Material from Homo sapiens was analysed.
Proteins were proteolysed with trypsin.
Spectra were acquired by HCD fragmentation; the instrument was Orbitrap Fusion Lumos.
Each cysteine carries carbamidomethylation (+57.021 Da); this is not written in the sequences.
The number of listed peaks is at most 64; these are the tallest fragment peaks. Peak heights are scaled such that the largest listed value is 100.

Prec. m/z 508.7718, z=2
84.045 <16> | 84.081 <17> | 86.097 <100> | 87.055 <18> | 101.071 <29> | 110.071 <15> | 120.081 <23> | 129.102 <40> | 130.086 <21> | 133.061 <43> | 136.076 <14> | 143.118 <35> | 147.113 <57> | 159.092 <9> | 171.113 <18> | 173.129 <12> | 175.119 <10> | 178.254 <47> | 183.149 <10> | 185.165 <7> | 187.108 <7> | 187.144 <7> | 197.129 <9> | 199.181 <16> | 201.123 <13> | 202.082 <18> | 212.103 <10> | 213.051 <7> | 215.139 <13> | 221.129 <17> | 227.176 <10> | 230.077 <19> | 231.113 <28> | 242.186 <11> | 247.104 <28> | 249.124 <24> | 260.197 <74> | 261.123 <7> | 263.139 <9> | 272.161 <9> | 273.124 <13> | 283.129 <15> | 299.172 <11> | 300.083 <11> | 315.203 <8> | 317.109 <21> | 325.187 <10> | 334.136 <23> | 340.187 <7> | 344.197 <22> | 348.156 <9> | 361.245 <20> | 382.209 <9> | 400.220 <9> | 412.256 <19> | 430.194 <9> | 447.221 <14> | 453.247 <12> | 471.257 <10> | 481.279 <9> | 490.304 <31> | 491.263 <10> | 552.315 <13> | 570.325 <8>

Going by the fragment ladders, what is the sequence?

The precursor ion at m/z 508.7718 carries charge 2+, so its neutral mass is 1015.529 Da.

y fragments, read from the C-terminus, starting with one water and one proton (19.018):
y1 133.061: +114.043 = N
y2 247.104: +114.043 = N
y3 334.136: +87.032 = S
y4 447.221: +113.085 = L/I
Subtracting the last y ion from MH+: 569.32 = an unresolved gap

The b ions, taken from the N-terminus, build up from a proton (1.007):
b2 171.113: +170.106 = a gap that fits A + V, or G + L/I (order open)
b3 299.172: +128.059 = Q
b4 400.220: +101.048 = T
b5 471.257: +71.037 = A
b6 570.325: +99.068 = V

Combined: [170.106]QTAVLSNN. These steps give only the mass of each gap. L is written for L/I.

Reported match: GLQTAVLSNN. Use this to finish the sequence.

Gap 170.106 -> GL (170.106)
Total: 1015.530 Da calculated, 1015.529 Da from the precursor.

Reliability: secure, 99%
Peaks accounted for: 84.045 -> Imm-Q-17; 86.097 -> Imm-L/I; 87.055 -> Imm-N; 101.071 -> Imm-Q; 133.061 -> y1; 143.118 -> a2; 171.113 -> b2; 230.077 -> y2-17; 247.104 -> y2; 272.161 -> int TAV; 299.172 -> b3; 317.109 -> y3-17; 334.136 -> y3; 382.209 -> b4-18; 400.220 -> b4; 430.194 -> y4-17; 447.221 -> y4; 453.247 -> b5-18; 471.257 -> b5; 552.315 -> b6-18; 570.325 -> b6